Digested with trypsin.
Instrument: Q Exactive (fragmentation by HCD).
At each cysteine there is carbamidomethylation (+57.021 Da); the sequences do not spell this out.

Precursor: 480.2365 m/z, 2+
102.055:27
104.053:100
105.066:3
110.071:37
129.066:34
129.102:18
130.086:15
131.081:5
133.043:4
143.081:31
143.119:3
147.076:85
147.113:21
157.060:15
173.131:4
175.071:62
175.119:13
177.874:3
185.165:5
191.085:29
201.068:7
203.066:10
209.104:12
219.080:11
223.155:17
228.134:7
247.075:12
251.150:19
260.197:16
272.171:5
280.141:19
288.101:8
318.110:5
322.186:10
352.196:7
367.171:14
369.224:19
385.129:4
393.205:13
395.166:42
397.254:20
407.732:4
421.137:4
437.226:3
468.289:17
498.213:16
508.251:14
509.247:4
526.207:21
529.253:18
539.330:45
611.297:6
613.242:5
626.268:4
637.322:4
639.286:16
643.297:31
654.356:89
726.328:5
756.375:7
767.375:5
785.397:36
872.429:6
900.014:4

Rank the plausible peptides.
* SSMDAAHIK | 0.99

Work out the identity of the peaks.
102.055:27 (unassigned)
104.053:100 (imm M)
105.066:3 (unassigned)
110.071:37 (imm H)
129.066:34 (unassigned)
129.102:18 (y1-H2O)
130.086:15 (y1-NH3)
131.081:5 (unassigned)
133.043:4 (unassigned)
143.081:31 (internal AA)
143.119:3 (unassigned)
147.076:85 (a2)
147.113:21 (y1)
157.060:15 (b2-H2O)
173.131:4 (unassigned)
175.071:62 (b2)
175.119:13 (unassigned)
177.874:3 (unassigned)
185.165:5 (unassigned)
191.085:29 (internal SM-CO)
201.068:7 (internal SM-H2O)
203.066:10 (unassigned)
209.104:12 (internal AH)
219.080:11 (internal SM)
223.155:17 (internal HI-CO)
228.134:7 (unassigned)
247.075:12 (internal MD)
251.150:19 (internal HI)
260.197:16 (y2)
272.171:5 (unassigned)
280.141:19 (internal AAH)
288.101:8 (b3-H2O)
318.110:5 (internal MDA)
322.186:10 (internal AHI)
352.196:7 (unassigned)
367.171:14 (unassigned)
369.224:19 (unassigned)
385.129:4 (unassigned)
393.205:13 (y7++)
395.166:42 (internal DAAH)
397.254:20 (y3)
407.732:4 (unassigned)
421.137:4 (b4)
437.226:3 (unassigned)
468.289:17 (y4)
498.213:16 (unassigned)
508.251:14 (unassigned)
509.247:4 (unassigned)
526.207:21 (unassigned)
529.253:18 (unassigned)
539.330:45 (y5)
611.297:6 (unassigned)
613.242:5 (unassigned)
626.268:4 (unassigned)
637.322:4 (unassigned)
639.286:16 (unassigned)
643.297:31 (unassigned)
654.356:89 (y6)
726.328:5 (unassigned)
756.375:7 (unassigned)
767.375:5 (unassigned)
785.397:36 (y7)
872.429:6 (y8)
900.014:4 (unassigned)

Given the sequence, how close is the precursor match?
From the calculated m/z, 480.2344, an error of +4.4 ppm follows.

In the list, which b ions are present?
b2 and b4.

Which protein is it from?
Complement C5 isoform X1 (c5, A0A1S3PRG9), residues 58 to 66.